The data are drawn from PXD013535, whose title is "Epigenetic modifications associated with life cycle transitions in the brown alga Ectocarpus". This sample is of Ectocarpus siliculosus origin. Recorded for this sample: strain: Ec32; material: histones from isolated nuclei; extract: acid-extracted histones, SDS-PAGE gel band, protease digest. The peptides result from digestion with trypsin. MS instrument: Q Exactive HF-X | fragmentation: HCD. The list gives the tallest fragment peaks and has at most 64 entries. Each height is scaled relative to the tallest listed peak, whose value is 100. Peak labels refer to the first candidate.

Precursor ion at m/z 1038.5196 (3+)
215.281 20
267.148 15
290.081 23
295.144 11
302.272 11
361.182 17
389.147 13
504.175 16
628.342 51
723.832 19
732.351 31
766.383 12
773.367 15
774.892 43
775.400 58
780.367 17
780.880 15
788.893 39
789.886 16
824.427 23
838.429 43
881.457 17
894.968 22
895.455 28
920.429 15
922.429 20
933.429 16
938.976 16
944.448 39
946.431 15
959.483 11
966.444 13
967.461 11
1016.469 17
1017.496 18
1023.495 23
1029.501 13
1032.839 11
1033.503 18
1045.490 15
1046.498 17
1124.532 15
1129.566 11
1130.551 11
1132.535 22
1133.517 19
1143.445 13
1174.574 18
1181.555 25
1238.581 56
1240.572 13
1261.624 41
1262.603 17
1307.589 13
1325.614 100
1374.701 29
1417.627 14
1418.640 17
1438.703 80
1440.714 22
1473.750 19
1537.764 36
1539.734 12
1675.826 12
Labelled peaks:
m/z 361.182: y3
m/z 628.342: y6
m/z 775.400: y7
m/z 922.429: y8
m/z 1023.495: y9
m/z 1124.532: y10
m/z 1181.555: y11
m/z 1238.581: y12
m/z 1325.614: y13
m/z 1438.703: y14
m/z 1537.764: y15
m/z 290.081: b2
m/z 389.147: b3
m/z 504.175: b4
m/z 773.367: b6
m/z 1016.469: b8
m/z 1129.566: b9
m/z 732.351: b12^2+
m/z 788.893: b13^2+
m/z 1675.826: b14
m/z 838.429: b14^2+
m/z 894.968: b15^2+
m/z 1307.589: y13-18
m/z 1374.701: y14-64
m/z 723.832: b12-17^2+
m/z 780.367: b13-17^2+
m/z 1032.839: prec-17^3+
Candidate peptides:
#1 C(cam)D(me)VDIRKDLYGNIVLSGGTTM(ox)FPGIGER, good, 85%
#2 C(cam)DVDIR(me)KDLYGNIVLSGGTTM(ox)FPGIGER, speculative, 10%
The doubt is over which residue is modified.
Modified residues: carbamidomethylation on C1, methylation on D2 and oxidation on M21; Molecular formula: C134H217N37O44S2; Calculated monoisotopic mass: 3112.5322 Da; Backbone bonds with an ion: 18 of 27; Source protein: Actin (ACT1, D7FQK6); Location: 286-313; Order not shown by the fragments: C1-D2, I5-R6, K7-D8, Y10-N12, P23-I25, G26-R28